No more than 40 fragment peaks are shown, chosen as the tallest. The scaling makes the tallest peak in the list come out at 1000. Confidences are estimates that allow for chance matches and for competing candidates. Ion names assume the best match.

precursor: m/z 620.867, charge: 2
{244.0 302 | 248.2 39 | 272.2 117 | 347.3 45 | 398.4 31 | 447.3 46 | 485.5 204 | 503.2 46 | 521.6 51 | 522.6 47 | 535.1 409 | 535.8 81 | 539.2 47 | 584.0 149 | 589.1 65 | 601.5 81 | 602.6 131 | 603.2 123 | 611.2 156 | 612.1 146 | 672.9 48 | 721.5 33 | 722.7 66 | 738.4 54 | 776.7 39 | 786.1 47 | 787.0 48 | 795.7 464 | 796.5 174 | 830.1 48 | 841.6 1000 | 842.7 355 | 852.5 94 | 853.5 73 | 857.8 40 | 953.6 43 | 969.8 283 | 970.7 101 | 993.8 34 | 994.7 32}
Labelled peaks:
248.2,y2
347.3,y3
841.6,y8
969.8,y9
485.5,y9^2
535.1,y10^2
272.2,b2
795.7,b7
993.8,b9
244.0,a2
842.7,y8 isotope
970.7,y9 isotope
Leading candidate: (+57.02)-DVKPANIVVTK
Probability: 30%
Next best: (+57.02)-DVKPANLVVTK (confidence 30%); D(+57.02)VKPANIVVTK (confidence 25%)
Neutral mass: 1239.719 Da

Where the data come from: Taxon: Populus tremula x Populus alba. Sample conditions: strain: INRA 717-1B4; material: leaf; extract: chitin bead affinity pull-down, SDS-PAGE gel slice in-gel tryptic digest. The protein sample was treated with trypsin for digestion. Spectra from LTQ Orbitrap Velos. Expect fragment mass errors of up to 0.5 m/z.